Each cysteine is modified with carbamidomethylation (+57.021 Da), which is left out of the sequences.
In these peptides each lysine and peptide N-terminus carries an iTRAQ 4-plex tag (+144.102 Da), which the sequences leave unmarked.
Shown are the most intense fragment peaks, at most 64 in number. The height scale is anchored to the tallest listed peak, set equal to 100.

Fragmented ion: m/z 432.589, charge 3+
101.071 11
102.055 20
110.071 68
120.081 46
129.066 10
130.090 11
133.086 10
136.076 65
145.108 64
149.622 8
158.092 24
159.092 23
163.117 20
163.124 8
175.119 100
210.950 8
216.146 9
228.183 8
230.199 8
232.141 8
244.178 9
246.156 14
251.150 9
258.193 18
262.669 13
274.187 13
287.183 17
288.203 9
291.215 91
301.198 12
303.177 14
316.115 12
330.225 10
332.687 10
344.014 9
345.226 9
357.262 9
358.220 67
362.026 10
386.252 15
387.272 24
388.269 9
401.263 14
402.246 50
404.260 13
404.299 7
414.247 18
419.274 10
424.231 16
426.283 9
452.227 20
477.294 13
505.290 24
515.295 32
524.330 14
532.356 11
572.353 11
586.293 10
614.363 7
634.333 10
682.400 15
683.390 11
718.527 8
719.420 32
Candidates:
1. LQEVSAHLVR (99%)
Bonds covered: 8 of 9
Neutral mass: 1294.745 Da
Assignments:
| m/z | ion |
|---|---|
| 101.071 | imm. Q |
| 102.055 | imm. E |
| 110.071 | imm. H |
| 145.108 | intact tag |
| 158.092 | y(1)-NH3 |
| 175.119 | y(1) |
| 230.199 | a(1) |
| 258.193 | b(1) |
| 262.669 | y(4) 2+ |
| 274.187 | y(2) |
| 386.252 | b(2) |
| 387.272 | y(3) |
| 515.295 | b(3) |
| 524.330 | y(4) |
| 614.363 | b(4) |
| 682.400 | y(6) |
| 683.390 | b(5)-H2O |

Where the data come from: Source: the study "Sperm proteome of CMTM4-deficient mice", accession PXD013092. The sample was prepared from Mus musculus. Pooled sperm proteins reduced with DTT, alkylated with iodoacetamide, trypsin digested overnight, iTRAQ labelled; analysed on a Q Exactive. Experimental condition: material: sperm; itraq mix: Cmtm4 knockout and wild type. The digesting enzyme was trypsin. The instrument used was Q Exactive.